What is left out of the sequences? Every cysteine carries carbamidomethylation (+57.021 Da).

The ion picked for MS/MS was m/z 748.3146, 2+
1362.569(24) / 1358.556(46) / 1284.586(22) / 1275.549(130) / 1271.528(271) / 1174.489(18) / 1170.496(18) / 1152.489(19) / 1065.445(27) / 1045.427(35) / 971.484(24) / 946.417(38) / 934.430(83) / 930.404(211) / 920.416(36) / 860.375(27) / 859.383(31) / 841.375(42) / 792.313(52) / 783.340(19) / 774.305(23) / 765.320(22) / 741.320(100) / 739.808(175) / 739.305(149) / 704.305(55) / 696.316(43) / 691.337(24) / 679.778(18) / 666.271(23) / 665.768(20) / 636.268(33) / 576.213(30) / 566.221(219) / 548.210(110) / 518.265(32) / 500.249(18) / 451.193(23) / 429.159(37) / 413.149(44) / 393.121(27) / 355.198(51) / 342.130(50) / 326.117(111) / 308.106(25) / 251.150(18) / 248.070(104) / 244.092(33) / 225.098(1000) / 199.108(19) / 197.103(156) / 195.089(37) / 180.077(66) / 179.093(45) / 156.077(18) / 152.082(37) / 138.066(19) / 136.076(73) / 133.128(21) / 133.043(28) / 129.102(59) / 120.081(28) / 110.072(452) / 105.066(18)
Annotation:
| m/z | ion |
|---|---|
| 326.117 | y2 |
| 413.149 | y3 |
| 576.213 | y4 |
| 704.305 | y5 |
| 930.404 | y7 |
| 1045.427 | y8 |
| 1174.489 | y9 |
| 1271.528 | y10 |
| 636.268 | y10²⁺ |
| 1358.556 | y11 |
| 679.778 | y11²⁺ |
| 225.098 | b2 |
| 451.193 | b4 |
| 566.221 | b5 |
| 792.313 | b7 |
| 920.416 | b8 |
| 1170.496 | b10 |
| 665.768 | b11²⁺ |
| 308.106 | y2-H2O |
| 548.210 | b5-H2O |
| 774.305 | b7-H2O |
| 1065.445 | b9-H2O |
| 1152.489 | b10-H2O |
| 197.103 | a2 |
| 739.305 | p-H2O²⁺ |
| 739.808 | p-NH3²⁺ |
| 248.070 | int SC |
| 342.130 | int PED |
| 355.198 | int PEK |
| 429.159 | int SPED |
| 696.316 | int PEDPEK |
| 765.320 | int PEKYSC |
| 110.072 | immonium H |
| 120.081 | immonium F |
| 133.043 | immonium C(cam) |
| 136.076 | immonium Y |
| 666.271 | b11²⁺ isotope |
Sequence: HSPEDPEKYSCF, 0.99
Modified residues: only the fixed ones; Molecular formula: C65H90N16O23S; Precursor mass error: +4.1 ppm; Bonds covered: 10 of 11; Species: Homo sapiens

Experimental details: The origin of the sample is Homo sapiens. Experimental condition: extract: whole proteome; method: triplex SILAC (light/medium/heavy), basic reversed-phase fractionation, Q Exactive; silac mix: light DMSO, medium lenalidomide 1 uM, heavy lenalidomide 10 uM; fraction: 10. Fragmentation = HCD.